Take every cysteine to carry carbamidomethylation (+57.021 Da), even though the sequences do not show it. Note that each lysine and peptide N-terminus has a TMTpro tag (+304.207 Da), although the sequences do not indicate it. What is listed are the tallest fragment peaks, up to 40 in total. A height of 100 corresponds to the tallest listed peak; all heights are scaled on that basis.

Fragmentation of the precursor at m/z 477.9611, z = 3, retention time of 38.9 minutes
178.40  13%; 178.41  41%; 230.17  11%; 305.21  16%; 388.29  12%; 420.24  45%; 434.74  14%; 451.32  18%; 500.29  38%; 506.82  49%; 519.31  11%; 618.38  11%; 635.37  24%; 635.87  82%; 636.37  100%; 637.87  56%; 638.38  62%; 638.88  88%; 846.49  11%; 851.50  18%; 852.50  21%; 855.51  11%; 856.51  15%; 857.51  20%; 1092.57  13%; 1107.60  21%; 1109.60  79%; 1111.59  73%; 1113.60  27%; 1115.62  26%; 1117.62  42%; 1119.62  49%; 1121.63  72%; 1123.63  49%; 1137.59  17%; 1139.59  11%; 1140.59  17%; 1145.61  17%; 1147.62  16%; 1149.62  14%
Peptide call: DVVVELK + a sodium ion in place of a proton (+21.982 Da) (site open) (prob. 30%)
Fragment ions: [(305.21, "whole tag"), (420.24, "b1"), (451.32, "y1"), (506.82, "y6 2+"), (519.31, "b2"), (618.38, "b3")]

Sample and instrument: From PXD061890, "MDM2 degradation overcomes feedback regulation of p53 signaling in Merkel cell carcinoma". Sample: Homo sapiens. Proteins were subjected to digestion with trypsin. Instrument: Orbitrap Fusion Lumos; fragmentation: HCD.